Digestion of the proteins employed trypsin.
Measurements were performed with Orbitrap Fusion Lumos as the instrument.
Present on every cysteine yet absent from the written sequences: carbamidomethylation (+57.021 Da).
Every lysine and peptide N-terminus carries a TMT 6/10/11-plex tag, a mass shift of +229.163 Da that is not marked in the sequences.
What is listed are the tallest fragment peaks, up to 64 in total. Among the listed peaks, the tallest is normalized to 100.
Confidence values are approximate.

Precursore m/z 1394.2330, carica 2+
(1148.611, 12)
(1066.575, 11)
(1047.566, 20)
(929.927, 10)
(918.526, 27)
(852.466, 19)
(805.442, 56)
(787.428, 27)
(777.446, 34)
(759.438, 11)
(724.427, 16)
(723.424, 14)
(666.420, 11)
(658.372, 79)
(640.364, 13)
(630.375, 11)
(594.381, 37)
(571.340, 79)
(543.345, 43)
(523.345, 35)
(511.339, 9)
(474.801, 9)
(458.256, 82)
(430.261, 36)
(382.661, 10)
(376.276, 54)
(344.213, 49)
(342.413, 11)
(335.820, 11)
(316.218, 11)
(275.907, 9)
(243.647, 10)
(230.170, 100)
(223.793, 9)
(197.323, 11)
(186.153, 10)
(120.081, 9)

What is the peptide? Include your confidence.
NNLSFIETSALDSTNVEEAFK (99%)

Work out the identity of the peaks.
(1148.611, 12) b8
(1066.575, 11) unknown
(1047.566, 20) b7
(929.927, 10) unknown
(918.526, 27) b6
(852.466, 19) y5
(805.442, 56) b5
(787.428, 27) b5-18
(777.446, 34) a5
(759.438, 11) unknown
(724.427, 16) unknown
(723.424, 14) y4
(666.420, 11) unknown
(658.372, 79) b4
(640.364, 13) b4-18
(630.375, 11) a4
(594.381, 37) y3
(571.340, 79) b3
(543.345, 43) a3
(523.345, 35) y2
(511.339, 9) unknown
(474.801, 9) unknown
(458.256, 82) b2
(430.261, 36) a2
(382.661, 10) unknown
(376.276, 54) y1
(344.213, 49) b1
(342.413, 11) unknown
(335.820, 11) unknown
(316.218, 11) a1
(275.907, 9) unknown
(243.647, 10) unknown
(230.170, 100) whole tag
(223.793, 9) unknown
(197.323, 11) unknown
(186.153, 10) unknown
(120.081, 9) F immonium

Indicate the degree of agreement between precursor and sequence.
theoretical_mz=1394.2263; error=+4.8 ppm.

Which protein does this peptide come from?
Ras-related protein Rab-11B (Rab11b, P46638), residues 146 to 166.

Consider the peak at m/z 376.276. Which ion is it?
Peak at m/z 376.276, assigned y1: the last residue (K), charge 1+.